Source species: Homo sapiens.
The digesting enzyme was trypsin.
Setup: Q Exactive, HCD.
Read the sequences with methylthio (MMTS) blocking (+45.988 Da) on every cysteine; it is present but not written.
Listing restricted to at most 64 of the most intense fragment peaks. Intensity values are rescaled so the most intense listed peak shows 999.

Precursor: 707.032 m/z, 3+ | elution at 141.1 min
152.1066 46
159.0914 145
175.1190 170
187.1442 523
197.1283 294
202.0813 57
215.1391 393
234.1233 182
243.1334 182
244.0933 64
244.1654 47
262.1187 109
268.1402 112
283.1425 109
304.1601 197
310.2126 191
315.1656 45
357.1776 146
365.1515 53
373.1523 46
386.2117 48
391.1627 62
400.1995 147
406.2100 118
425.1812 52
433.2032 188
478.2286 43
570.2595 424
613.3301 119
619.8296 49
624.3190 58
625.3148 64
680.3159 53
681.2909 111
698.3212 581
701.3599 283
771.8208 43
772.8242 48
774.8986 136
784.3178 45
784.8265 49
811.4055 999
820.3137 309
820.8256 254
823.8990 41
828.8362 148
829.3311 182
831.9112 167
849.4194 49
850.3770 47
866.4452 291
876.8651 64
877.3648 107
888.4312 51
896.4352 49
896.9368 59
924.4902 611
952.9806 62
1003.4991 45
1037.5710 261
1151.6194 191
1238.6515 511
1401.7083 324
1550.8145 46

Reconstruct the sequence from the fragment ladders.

With m/z 707.032 and charge 3+, the precursor has a neutral mass of 2118.074 Da.

y series, C-terminal end first, starting from the mass of water plus a proton (19.018):
y1 175.1190: +156.1012 = R
y2 304.1601: +129.0411 = E
y3 433.2032: +129.0431 = E
y4 570.2595: +137.0563 = H
y5 698.3212: +128.0617 = Q
y6 811.4055: +113.0843 = L/I
y7 924.4902: +113.0847 = L/I
y8 1037.5710: +113.0808 = L/I
y9 1151.6194: +114.0484 = N
y10 1238.6515: +87.0321 = S
y11 1401.7083: +163.0568 = Y
Interval from the last y ion to the full peptide (MH+): 717.37 = a gap, not read here

That gives [gap 717.37]YSNLLLQHEER; these steps do not settle the rest. L = Leu or Ile.

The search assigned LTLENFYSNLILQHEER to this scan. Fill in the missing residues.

717.37 = LTLENF (calculated 717.370)
Total: 2118.075 Da calculated, 2118.074 Da from the precursor.

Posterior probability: 99%
Fragment assignments: 811.4055 -> y6 | 924.4902 -> y7 | 698.3212 -> y5 | 187.1442 -> a2 | 1238.6515 -> y10 | 570.2595 -> y4 | 215.1391 -> b2 | 1401.7083 -> y11 | 197.1283 -> b2-H2O | 701.3599 -> y11++ | 1037.5710 -> y8 | 304.1601 -> y2 | 310.2126 -> b3-H2O | 1151.6194 -> y9 | 433.2032 -> y3 | 243.1334 -> internal-LE | 234.1233 -> internal-NF-CO | 175.1190 -> y1 | 831.9112 -> y13++ | 357.1776 -> internal-LEN | 774.8986 -> y12++ | 406.2100 -> y6++ | 681.2909 -> y5-NH3 | 262.1187 -> internal-NF | 244.0933 -> internal-EN | 952.9806 -> y15++ | 391.1627 -> internal-ENF | 896.9368 -> y14++ 13C | 202.0813 -> internal-SN | 680.3159 -> y5-H2O | 425.1812 -> internal-NFY | 896.4352 -> y14++ | 619.8296 -> y10++ | 373.1523 -> internal-ENF-H2O | 315.1656 -> internal-SNL | 1003.4991 -> y16++ | 478.2286 -> internal-YSNL